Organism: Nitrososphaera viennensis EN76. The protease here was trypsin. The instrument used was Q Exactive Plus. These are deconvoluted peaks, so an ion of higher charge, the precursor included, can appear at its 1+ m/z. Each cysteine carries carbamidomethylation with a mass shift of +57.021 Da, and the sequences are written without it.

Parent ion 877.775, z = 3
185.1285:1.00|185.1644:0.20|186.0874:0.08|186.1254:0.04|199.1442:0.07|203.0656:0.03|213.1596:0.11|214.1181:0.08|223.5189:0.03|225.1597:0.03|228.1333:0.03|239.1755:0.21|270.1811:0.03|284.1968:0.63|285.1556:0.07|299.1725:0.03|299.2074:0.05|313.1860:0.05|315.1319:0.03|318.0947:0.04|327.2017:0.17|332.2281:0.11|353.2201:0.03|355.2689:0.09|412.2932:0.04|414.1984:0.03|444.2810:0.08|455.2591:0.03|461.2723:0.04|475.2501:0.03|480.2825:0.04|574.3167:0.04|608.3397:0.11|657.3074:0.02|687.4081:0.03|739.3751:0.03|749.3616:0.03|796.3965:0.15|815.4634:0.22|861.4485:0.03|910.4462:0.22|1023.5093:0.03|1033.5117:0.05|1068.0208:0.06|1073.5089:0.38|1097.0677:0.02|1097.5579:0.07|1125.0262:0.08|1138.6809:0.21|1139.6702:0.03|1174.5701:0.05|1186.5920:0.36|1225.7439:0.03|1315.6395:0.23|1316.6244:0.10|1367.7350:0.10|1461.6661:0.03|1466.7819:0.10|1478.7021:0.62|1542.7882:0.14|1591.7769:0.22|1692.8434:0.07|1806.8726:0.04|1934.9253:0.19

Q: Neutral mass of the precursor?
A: The expression (m/z − 1.00728) × 3 evaluates to 2630.303 Da.

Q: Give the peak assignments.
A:
| m/z | ion |
|---|---|
| 332.23 | y3 +GKK |
| 461.27 | y4 +E |
| 608.34 | y5 +F |
| 739.38 | y6 +M |
| 796.40 | y7 +G |
| 910.45 | y8 +N |
| 1073.51 | y9 +Y |
| 1186.59 | y10 +L |
| 1315.64 | y11 +E |
| 1478.70 | y12 +Y |
| 1591.78 | y13 +L |
| 1692.84 | y14 +T |
| 1806.87 | y15 +N |
| 1934.93 | y17 +GA |
| 1068.02 | y19²⁺ +AE |
| 1125.03 | y20²⁺ +N |
| 1174.57 | y21²⁺ +V |
| 185.13 | b2 +IA |
| 284.20 | b3 +V |
| 1461.67 | y12-NH3 |
| 480.28 | b5-NH3 |
| 1023.51 | b11-NH3 |
| 186.09 | internal NA |
| 186.13 | internal GK |
| 199.14 | internal VV |
| 214.12 | internal VN |
| 270.18 | internal AVV |
| 285.16 | internal VNA |
| 313.19 | internal VVN |
| 315.13 | internal NAE |
| 414.20 | internal VNAE |

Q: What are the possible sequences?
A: IAVVNAEGANTLYELYNGMFEGKK
Probability correct: 99%

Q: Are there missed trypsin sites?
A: The peptide has 1, after K23.